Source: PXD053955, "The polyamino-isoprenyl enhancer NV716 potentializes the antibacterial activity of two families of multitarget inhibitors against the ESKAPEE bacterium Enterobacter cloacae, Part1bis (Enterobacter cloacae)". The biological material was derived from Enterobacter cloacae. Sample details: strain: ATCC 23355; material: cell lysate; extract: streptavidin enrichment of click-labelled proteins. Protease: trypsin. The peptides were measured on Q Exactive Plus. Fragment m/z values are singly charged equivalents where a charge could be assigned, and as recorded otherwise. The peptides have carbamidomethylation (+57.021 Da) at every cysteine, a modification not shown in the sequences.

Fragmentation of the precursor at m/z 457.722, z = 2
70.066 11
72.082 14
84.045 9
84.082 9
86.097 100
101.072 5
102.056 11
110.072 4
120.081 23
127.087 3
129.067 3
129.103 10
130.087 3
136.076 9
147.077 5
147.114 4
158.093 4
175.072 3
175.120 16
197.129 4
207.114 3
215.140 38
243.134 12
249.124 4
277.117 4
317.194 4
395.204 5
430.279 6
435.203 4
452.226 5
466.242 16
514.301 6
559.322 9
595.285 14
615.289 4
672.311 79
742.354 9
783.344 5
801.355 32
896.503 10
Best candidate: LEGYNYR - secure, 99%
PTMs: none
Elemental formula: C41H59N11O13
Intensity explained: 63%
Bond coverage: 5 of 6
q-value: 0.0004
Observed mass: 913.429 Da
Stretches of unproven order: N5-Y6
Peak annotations: 84.045 immonium E-H2O; 86.097 immonium L/I; 102.056 immonium E; 136.076 immonium Y; 158.093 y1-NH3; 175.120 y1; 215.140 a2; 243.134 b2; 435.203 y3-NH3; 452.226 y3; 615.289 y4; 672.311 y5; 783.344 y6-H2O; 801.355 y6